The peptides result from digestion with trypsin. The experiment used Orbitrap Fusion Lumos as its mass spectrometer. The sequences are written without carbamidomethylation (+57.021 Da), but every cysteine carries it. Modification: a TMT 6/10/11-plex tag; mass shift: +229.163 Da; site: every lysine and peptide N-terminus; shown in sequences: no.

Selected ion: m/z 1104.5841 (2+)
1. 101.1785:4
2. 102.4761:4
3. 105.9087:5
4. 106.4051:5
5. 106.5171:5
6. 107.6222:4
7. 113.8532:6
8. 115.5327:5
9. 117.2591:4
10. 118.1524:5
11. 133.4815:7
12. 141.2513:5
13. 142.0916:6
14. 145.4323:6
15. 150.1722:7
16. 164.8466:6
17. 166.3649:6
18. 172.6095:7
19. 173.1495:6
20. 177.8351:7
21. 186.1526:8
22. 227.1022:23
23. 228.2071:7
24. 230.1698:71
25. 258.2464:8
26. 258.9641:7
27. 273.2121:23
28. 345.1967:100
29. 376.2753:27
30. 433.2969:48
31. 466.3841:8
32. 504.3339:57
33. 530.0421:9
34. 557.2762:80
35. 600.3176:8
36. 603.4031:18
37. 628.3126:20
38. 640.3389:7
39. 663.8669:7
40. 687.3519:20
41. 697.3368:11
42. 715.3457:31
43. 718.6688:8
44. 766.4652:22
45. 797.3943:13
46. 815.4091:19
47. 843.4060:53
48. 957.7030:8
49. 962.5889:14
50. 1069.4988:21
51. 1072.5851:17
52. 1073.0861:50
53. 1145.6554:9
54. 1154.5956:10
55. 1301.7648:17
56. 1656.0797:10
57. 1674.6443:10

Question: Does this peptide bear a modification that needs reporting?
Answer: Yes, oxidation on M10.

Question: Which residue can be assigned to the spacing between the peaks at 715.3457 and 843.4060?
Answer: Spacing 128.0603 -> glutamine (Q), residue mass 128.0586.

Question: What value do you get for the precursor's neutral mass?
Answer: With 1.00728 as the proton mass, (m/z − 1.00728) × 2 = 2207.154 Da.

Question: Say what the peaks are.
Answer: y1 = 376.2753; y2 = 433.2969; y3 = 504.3339; y4 = 603.4031; y5 = 766.4652; b1 = 345.1967; b3 = 557.2762; b4 = 628.3126; b5 = 715.3457; b6 = 843.4060; b8 = 1069.4988; y7-CH4SO = 962.5889; y10-CH4SO = 1301.7648; b5-H2O = 697.3368; a4 = 600.3176; a5 = 687.3519; a6 = 815.4091; p-CH4SO 2+ = 1072.5851; internal-PE = 227.1022; cleaved tag = 230.1698

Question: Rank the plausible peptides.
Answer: DPDASQPEIM[Oxidation]LYVAGK, confident, 99%

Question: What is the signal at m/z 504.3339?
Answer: The identity of the m/z 504.3339 peak is y3: the last 3 residues (AGK), charge 1+.

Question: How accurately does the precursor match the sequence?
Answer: Compared with the calculated m/z (1104.5848), the error amounts to -0.6 ppm.